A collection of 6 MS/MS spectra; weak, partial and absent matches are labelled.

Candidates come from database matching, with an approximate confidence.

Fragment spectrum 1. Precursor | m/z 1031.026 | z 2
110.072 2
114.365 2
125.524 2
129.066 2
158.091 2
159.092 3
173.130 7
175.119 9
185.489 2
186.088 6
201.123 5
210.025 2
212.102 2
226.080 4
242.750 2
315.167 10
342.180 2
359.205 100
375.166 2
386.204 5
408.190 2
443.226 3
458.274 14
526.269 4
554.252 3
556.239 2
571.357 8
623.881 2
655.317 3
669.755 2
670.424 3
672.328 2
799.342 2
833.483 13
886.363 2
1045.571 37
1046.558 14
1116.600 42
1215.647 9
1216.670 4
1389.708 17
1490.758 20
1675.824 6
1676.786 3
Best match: SLNAGQTC(pam)VAPDYVLVPSR [likely, 75%]
Assignments: y3 = 359.205, y10 = 1116.600, y9 = 1045.571, y13 = 1490.758, y12 = 1389.708, y4 = 458.274, y7 = 833.483, b3 = 315.167, y1 = 175.119, y5 = 571.357, a2 = 173.130, internal NA = 186.088, y15 = 1675.824, b2 = 201.123, b4 = 386.204, b6-NH3 = 554.252, b5 = 443.226, b7-NH3 = 655.317, y6 = 670.424, y1-NH3 = 158.091, internal AG = 129.066, b7 = 672.328, y3-NH3 = 342.180

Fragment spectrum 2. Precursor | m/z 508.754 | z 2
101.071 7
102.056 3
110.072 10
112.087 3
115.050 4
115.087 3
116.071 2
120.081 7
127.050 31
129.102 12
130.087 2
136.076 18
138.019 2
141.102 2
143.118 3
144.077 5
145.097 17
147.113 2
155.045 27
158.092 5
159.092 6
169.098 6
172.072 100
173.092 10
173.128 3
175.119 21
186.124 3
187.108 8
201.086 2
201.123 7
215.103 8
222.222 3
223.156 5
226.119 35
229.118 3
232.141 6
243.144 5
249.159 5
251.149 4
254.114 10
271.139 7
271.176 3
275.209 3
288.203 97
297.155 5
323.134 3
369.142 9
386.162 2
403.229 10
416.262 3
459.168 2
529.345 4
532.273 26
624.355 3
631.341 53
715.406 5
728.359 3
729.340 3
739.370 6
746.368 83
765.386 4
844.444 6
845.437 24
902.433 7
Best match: unassigned

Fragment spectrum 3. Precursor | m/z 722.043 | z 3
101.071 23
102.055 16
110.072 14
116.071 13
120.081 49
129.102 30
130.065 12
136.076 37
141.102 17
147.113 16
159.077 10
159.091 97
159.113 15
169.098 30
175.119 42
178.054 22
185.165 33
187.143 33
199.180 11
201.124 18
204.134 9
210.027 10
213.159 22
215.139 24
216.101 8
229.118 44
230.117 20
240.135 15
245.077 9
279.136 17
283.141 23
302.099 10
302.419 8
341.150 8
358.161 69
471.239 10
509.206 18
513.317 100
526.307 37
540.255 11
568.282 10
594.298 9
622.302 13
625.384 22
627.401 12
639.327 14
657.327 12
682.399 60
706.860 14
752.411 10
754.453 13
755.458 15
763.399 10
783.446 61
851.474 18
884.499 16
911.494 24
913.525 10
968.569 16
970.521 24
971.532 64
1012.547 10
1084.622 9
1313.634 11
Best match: APANWVLVN(deam)GETQTGVTLHR [very likely, 90%]
Assignments: immonium W = 159.091, y7 = 783.446, y6 = 682.399, y1 = 175.119, y4 = 526.307, b2 = 169.098, y8 = 911.494, immonium Q = 101.071, internal PAN = 283.141, y5 = 625.384, b8 = 851.474, a2 = 141.102, immonium E = 102.055, b3 = 240.135, immonium H = 110.072, b6 = 639.327, y13^2 = 706.860, b6-NH3 = 622.302, y12^2 = 657.327, b5 = 540.255, y12 = 1313.634, internal N(deam)GE = 302.099, y9 = 1012.547, b7 = 752.411, y14^2 = 763.399

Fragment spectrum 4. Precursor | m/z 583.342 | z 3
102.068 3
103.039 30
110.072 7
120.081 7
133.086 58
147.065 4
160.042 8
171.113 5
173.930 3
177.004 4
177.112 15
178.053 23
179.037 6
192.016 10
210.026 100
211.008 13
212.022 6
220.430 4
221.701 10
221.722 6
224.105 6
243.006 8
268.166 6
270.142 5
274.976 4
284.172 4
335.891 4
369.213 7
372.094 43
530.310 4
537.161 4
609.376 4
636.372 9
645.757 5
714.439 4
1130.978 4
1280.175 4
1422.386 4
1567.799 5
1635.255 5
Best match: PTAVPVAVDALAIFVHK [likely, 75%]
Assignments: b7 = 636.372, b4 = 369.213, immonium H = 110.072, immonium F = 120.081, b3 = 270.142, a2 = 171.113, y2 = 284.172, y4 = 530.310

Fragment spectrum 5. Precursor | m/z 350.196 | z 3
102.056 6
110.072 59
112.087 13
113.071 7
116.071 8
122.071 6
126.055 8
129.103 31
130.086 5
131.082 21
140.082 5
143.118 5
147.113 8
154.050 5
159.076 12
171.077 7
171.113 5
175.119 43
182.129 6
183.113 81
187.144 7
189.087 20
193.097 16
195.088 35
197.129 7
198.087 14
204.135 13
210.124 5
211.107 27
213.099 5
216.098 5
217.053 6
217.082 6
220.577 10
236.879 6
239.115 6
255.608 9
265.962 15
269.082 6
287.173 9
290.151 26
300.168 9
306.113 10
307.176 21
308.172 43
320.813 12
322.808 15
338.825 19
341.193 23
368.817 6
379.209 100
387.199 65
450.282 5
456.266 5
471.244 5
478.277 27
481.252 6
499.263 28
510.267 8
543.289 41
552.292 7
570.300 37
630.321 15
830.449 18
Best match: HGIAVAGTHGK as its M+1 isotope [near certain, 99%]
Assignments: b4 = 379.209, immonium H = 110.072, b3 = 308.172, y6 = 570.300, b2 = 195.088, y1-H2O = 129.103, y5 = 499.263, b5 = 478.277, y3 = 341.193, y2 = 204.135, y1 = 147.113, y6-H2O = 552.292, y5-H2O = 481.252, a5 = 450.282, y1-NH3 = 130.086

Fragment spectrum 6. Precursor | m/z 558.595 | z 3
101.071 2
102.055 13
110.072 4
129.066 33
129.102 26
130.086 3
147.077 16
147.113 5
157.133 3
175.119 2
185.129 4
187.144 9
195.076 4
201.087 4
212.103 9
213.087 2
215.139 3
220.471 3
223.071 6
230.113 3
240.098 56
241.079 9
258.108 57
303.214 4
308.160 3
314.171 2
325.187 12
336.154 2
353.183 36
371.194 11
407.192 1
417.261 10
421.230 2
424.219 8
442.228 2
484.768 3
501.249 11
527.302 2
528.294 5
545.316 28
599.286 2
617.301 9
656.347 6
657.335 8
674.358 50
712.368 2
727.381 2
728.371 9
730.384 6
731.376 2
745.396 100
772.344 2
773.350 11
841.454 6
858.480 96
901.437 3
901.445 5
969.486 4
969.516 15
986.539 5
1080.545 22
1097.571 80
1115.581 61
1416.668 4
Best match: unidentified

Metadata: Cleaved with trypsin. These spectra were measured on Orbitrap Fusion. Fragment m/z values are singly charged equivalents where a charge could be assigned, and as recorded otherwise.